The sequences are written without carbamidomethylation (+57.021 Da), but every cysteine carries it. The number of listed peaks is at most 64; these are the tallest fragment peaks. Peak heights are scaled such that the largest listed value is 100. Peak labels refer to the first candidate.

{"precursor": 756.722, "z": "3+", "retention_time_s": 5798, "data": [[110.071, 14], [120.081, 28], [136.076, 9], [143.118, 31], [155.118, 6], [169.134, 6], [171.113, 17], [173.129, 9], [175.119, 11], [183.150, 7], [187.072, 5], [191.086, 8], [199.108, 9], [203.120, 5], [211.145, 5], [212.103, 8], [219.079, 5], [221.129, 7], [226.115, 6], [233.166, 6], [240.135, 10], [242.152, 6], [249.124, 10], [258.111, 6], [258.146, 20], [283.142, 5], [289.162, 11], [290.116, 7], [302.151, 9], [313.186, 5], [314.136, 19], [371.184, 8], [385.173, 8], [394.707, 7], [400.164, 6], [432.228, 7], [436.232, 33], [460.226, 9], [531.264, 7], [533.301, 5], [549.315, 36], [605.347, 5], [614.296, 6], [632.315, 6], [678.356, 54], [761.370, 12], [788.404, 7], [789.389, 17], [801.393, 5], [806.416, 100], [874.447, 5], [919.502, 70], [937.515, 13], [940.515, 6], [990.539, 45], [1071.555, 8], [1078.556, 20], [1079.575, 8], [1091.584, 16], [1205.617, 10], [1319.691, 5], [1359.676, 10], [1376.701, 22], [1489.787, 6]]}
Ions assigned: 175.119 [y1+ +R], 289.162 [y2+ +N], 436.232 [y3+ +F], 549.315 [y4+ +I], 678.356 [y5+ +E], 806.416 [y6+ +Q], 919.502 [y7+ +I], 990.539 [y8+ +A], 1091.584 [y9+ +T], 1205.617 [y10+ +N], 1319.691 [y11+ +N], 1376.701 [y12+ +G], 1489.787 [y13+ +I], 171.113 [b2+ +GL], 258.146 [b3+ +S], 460.226 [b5+ +MA], 531.264 [b6+ +A], 632.315 [b7+ +T], 788.404 [y6-H2O+], 789.389 [y6-NH3+], 394.707 [y6-H2O++], 1359.676 [y12-NH3+], 240.135 [b3-H2O+], 614.296 [b7-H2O+], 761.370 [b8-H2O+], 874.447 [b9-H2O+], 143.118 [a2+], 432.228 [a5+], 191.086 [internal SM-CO], 219.079 [internal SM], 221.129 [internal TF-CO], 242.152 [internal IQ], 249.124 [internal TF], 258.111 [internal QE], 290.116 [internal SMA], 313.186 [internal AIQ], 120.081 [F immonium]
Call: GLSMAATFIGNNTAIQEIFNR, very strong
PTMs: none
Protein match: Tubulin beta-1 chain (TUBB1, Q9H4B7)

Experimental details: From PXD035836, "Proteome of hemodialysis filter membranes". The biological source of the sample is Homo sapiens. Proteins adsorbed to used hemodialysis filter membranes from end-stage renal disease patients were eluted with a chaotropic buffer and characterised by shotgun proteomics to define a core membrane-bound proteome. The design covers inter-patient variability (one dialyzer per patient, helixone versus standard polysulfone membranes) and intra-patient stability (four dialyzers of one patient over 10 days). The sample: material: hemodialysis membrane eluate; clinical group: end stage renal disease; treatment: hemodialysis; extract: chaotropic buffer elution; time: day 5; method: Orbitrap Exploris 480 with FAIMS. The sample was digested using trypsin. Fragmentation by HCD.